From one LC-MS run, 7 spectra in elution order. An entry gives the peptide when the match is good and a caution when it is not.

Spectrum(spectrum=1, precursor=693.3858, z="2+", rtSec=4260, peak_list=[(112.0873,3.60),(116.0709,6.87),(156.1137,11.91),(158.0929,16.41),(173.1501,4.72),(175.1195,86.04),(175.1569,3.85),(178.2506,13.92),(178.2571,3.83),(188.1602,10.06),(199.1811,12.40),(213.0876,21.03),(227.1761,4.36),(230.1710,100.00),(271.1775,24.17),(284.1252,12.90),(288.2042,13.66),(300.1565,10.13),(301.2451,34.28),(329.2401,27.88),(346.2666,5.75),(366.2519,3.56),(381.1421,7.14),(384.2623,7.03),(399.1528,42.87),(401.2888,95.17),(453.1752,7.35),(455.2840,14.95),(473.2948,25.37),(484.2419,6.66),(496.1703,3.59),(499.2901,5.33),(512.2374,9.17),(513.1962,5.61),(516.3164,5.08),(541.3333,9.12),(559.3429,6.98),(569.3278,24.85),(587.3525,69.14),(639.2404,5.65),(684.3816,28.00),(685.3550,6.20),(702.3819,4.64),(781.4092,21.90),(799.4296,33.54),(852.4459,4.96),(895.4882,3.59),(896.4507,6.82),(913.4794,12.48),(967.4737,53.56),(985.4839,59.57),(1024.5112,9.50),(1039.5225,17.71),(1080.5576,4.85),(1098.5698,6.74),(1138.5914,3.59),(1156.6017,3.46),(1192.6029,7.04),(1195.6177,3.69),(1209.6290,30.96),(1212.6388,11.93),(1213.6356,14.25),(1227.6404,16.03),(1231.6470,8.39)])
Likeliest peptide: unknown

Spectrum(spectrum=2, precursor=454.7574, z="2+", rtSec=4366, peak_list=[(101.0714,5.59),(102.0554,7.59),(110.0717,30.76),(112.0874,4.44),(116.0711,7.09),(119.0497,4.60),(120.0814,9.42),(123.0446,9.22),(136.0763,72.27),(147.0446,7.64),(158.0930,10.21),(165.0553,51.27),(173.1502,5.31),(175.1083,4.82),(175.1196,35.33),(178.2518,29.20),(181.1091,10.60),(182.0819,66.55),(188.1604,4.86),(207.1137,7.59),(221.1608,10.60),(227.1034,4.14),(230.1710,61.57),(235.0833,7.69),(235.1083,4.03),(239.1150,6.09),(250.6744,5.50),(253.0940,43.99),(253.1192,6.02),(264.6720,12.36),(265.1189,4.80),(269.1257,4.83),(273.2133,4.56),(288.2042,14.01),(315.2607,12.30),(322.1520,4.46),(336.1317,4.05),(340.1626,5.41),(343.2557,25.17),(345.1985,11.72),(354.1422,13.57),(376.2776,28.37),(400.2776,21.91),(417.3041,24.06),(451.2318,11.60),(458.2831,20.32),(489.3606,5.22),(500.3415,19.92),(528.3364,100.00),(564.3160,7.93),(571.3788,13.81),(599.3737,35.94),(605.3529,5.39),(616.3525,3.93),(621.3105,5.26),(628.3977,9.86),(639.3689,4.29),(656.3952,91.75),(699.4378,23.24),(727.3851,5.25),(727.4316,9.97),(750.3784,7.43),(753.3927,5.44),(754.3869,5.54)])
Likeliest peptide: (+229.16)-LGQAGAY (99%)
Bond coverage: 6 of 6 | From protein: Phosphoglucosamine mutase (glmM, Q24NW7)
Fragment annotation: 182.08 y1+ +Y, 253.12 y2+ +A, 343.26 b1+ +(+229.16)-L, 400.28 b2+ +G, 528.34 b3+ +Q, 599.37 b4+ +A, 656.40 b5+ +G, 727.43 b6+ +A, 235.11 y2-H2O+, 639.37 b5-NH3+, 315.26 a1+, 500.34 a3+, 571.38 a4+, 628.40 a5+, 699.44 a6+, 101.07 Imm-Q, 136.08 Imm-Y, 230.17 tag ion

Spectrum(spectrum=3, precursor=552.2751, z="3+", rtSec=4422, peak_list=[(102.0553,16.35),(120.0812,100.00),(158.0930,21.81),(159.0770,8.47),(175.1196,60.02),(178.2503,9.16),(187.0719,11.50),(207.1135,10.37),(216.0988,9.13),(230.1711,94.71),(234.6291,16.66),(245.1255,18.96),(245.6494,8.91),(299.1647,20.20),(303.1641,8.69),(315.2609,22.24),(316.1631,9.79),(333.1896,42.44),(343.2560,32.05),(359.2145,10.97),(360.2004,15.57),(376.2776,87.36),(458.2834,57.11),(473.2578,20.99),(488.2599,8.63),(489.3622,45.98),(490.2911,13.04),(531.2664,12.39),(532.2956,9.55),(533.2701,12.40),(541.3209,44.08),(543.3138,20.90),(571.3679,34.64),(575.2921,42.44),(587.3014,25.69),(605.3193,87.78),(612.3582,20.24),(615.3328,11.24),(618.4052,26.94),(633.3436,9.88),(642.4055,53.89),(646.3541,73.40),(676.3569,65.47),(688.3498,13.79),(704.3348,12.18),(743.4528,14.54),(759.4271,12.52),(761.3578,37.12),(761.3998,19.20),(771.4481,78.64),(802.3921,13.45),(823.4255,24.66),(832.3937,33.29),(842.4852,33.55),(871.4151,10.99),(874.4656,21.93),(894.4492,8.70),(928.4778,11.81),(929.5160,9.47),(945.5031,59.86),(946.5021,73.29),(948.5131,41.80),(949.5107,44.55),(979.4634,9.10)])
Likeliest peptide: (+229.16)-LM(+15.99)DAFAGESQANR (99%)
Bond coverage: 11 of 12 | From protein: Rubrerythrin (Dhaf_2295, B8FT92)
Fragment annotation: 175.12 y1+ +R, 360.20 y3+ +AN, 488.26 y4+ +Q, 575.29 y5+ +S, 704.33 y6+ +E, 761.36 y7+ +G, 832.39 y8+ +A, 979.46 y9+ +F, 343.26 b1+ +(+229.16)-L, 490.29 b2+ +M(+15.99), 605.32 b3+ +D, 676.36 b4+ +A, 823.43 b5+ +F, 158.09 y1-NH3+, 541.32 b3-CH4SO+, 612.36 b4-CH4SO+, 759.43 b5-CH4SO+, 315.26 a1+, 102.06 Imm-E, 120.08 Imm-F, 230.17 tag ion

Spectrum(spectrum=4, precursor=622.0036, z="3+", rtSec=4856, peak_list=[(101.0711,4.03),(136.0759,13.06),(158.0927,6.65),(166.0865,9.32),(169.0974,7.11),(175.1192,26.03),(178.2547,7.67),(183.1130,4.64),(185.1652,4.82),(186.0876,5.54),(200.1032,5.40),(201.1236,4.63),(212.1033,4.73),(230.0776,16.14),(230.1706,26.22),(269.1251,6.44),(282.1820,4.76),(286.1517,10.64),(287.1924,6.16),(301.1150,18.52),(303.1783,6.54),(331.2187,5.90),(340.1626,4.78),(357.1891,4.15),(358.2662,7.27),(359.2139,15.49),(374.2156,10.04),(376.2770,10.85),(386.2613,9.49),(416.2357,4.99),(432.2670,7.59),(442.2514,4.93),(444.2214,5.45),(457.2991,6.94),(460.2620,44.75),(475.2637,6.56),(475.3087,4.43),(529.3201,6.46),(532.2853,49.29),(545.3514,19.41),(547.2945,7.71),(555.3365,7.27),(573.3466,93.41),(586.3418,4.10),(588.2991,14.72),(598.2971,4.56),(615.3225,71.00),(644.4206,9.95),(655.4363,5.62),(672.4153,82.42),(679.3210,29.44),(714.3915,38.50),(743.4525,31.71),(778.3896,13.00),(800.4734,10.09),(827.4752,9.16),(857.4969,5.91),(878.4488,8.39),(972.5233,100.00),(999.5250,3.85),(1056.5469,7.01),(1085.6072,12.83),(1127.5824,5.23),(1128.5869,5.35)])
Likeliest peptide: (+229.16)-ETLVAGGDLVM(+15.99)GTAQR via the M+1 peak (99%)
Bond coverage: 15 of 15 | From protein: 1-deoxy-D-xylulose 5-phosphate reductoisomerase (dxr, B8FR31)
Fragment annotation: 175.12 y1+ +R, 303.18 y2+ +Q, 374.22 y3+ +A, 475.26 y4+ +T, 532.29 y5+ +G, 679.32 y6+ +M(+15.99), 340.16 y6++, 778.39 y7+ +V, 359.21 b1+ +(+229.16)-E, 460.26 b2+ +T, 573.35 b3+ +L, 672.42 b4+ +V, 743.45 b5+ +A, 800.47 b6+ +G, 857.50 b7+ +G, 972.52 b8+ +D, 1085.61 b9+ +L, 158.09 y1-NH3+, 286.15 y2-NH3+, 357.19 y3-NH3+, 615.32 y6-CH4SO+, 714.39 y7-CH4SO+, 827.48 y8-CH4SO+, 999.53 y10-CH4SO+, 1056.55 y11-CH4SO+, 1127.58 y12-CH4SO+, 442.25 b2-H2O+, 555.34 b3-H2O+, 331.22 a1+, 432.27 a2+, 545.35 a3+, 644.42 a4+, 186.09 int. AGG, 200.10 int. AQ, 230.08 int. GGD, 301.12 int. AGGD, 101.07 Imm-Q, 230.17 tag ion, 1128.59 y12-CH4SO+ M+1

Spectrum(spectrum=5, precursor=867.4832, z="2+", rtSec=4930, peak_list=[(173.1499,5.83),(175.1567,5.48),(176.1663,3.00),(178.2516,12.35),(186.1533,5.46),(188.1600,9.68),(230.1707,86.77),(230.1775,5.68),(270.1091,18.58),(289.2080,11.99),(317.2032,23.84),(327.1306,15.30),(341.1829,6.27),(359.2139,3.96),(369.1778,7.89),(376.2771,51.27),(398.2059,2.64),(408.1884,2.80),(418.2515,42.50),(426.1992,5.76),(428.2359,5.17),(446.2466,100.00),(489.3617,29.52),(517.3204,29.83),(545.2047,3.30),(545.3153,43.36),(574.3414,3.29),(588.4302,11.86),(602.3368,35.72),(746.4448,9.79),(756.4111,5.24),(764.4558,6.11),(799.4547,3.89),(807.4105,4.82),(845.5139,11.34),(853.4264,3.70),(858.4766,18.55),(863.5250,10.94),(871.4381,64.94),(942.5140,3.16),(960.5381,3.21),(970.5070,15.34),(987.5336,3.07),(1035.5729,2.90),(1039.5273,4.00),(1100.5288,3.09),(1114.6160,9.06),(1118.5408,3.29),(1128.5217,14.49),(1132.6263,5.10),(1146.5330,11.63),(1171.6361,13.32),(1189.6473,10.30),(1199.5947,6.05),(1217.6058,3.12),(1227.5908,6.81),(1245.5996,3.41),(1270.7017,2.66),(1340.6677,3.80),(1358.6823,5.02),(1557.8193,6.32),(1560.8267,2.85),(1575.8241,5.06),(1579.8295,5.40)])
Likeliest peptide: not identified

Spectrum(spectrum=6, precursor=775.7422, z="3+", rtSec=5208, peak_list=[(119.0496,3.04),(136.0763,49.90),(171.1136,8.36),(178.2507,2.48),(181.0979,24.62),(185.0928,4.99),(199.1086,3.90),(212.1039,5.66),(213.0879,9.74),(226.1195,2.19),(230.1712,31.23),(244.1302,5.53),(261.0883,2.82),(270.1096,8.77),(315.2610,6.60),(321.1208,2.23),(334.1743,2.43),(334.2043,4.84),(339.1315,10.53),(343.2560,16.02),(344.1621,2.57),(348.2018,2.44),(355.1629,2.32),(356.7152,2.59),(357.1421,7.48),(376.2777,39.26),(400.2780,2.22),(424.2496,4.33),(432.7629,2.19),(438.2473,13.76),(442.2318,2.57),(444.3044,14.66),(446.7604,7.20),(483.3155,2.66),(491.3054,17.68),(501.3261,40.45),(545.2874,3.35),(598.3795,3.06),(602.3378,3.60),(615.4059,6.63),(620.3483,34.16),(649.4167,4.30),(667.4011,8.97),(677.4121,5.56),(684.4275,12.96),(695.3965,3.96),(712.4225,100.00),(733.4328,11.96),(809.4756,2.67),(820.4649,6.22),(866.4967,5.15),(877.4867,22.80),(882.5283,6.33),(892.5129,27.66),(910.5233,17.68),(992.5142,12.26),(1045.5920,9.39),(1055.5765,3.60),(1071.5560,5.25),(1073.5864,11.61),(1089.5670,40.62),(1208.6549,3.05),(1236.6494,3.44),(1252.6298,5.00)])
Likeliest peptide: (+229.16)-ITGPNPTYYPDGSIEDK(+229.16) (99%)
Bond coverage: 16 of 16 | From protein: 4Fe-4S ferredoxin-type domain-containing protein (Dhaf_3083, B8G045)
Fragment annotation: 376.28 y1+ +K(+229.16), 491.31 y2+ +D, 620.35 y3+ +E, 733.43 y4+ +I, 820.46 y5+ +S, 877.49 y6+ +G, 992.51 y7+ +D, 1089.57 y8+ +P, 545.29 y8++, 1252.63 y9+ +Y, 343.26 b1+ +(+229.16)-I, 444.30 b2+ +T, 501.33 b3+ +G, 598.38 b4+ +P, 712.42 b5+ +N, 809.48 b6+ +P, 910.52 b7+ +T, 1073.59 b8+ +Y, 1236.65 b9+ +Y, 602.34 y3-H2O+, 1071.56 y8-H2O+, 483.32 b3-H2O+, 695.40 b5-NH3+, 892.51 b7-H2O+, 1055.58 b8-H2O+, 315.26 a1+, 684.43 a5+, 882.53 a7+, 1045.59 a8+, 1208.65 a9+, 171.11 int. PT-CO, 181.10 int. PT-H2O, 185.09 int. PD-CO, 199.11 int. PT, 212.10 int. PN, 213.09 int. PD, 270.11 int. PDG, 357.14 int. PDGS, 136.08 Imm-Y, 230.17 tag ion

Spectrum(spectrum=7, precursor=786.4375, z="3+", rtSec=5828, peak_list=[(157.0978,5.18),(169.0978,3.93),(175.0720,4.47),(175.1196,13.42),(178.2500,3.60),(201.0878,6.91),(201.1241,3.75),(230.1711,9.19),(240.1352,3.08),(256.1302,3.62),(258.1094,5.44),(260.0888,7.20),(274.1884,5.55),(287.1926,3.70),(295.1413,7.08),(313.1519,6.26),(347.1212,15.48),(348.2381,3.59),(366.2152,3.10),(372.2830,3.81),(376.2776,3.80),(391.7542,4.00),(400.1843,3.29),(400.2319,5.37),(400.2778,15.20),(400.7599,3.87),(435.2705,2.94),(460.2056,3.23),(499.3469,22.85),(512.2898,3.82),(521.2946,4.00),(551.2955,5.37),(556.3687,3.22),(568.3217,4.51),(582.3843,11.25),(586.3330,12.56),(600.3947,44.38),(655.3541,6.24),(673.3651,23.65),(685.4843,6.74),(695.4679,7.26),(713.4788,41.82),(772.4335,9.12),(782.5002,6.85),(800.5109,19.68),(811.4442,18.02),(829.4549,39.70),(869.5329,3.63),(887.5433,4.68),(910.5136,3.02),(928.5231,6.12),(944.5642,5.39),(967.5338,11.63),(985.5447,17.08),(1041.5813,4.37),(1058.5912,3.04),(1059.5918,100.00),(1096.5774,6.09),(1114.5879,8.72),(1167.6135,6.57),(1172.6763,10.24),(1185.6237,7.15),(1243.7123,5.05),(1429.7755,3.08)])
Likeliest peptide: (+229.16)-GIVTISSGDIAEGVGVSP(+15.99)AQVR (70%)
Fragment annotation: 175.12 y1+ +R, 274.19 y2+ +V, 586.33 y5+ +P(+15.99)AQ, 673.37 y6+ +S, 772.43 y7+ +V, 829.45 y8+ +G, 928.52 y9+ +V, 985.54 y10+ +G, 1114.59 y11+ +E, 1185.62 y12+ +A, 287.19 b1+ +(+229.16)-G, 400.28 b2+ +I, 499.35 b3+ +V, 600.39 b4+ +T, 713.48 b5+ +I, 800.51 b6+ +S, 887.54 b7+ +S, 944.56 b8+ +G, 1059.59 b9+ +D, 1172.68 b10+ +I, 1243.71 b11+ +A, 1429.78 b13+ +EG, 655.35 y6-H2O+, 811.44 y8-H2O+, 910.51 y9-H2O+, 967.53 y10-H2O+, 1096.58 y11-H2O+, 1167.61 y12-H2O+, 582.38 b4-H2O+, 695.47 b5-H2O+, 782.50 b6-H2O+, 869.53 b7-H2O+, 1041.58 b9-H2O+, 372.28 a2+, 685.48 a5+, 157.10 int. GV, 175.07 int. SS, 201.09 int. AE, 201.12 int. VT, 258.11 int. AEG, 260.09 int. SGD, 313.15 int. P(+15.99)AQ, 347.12 int. SSGD, 400.18 int. SP(+15.99)AQ, 230.17 tag ion

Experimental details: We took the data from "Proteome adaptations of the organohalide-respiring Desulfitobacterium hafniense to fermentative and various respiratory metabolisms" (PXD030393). The sample was obtained from Desulfitobacterium hafniense DCB-2. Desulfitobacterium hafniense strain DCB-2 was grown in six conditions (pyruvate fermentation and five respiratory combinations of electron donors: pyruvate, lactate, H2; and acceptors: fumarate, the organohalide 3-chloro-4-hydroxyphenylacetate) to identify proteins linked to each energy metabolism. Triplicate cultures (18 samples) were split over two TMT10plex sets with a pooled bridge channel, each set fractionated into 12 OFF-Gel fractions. The enzyme used for digestion was trypsin. Setup: Orbitrap Fusion Lumos, HCD.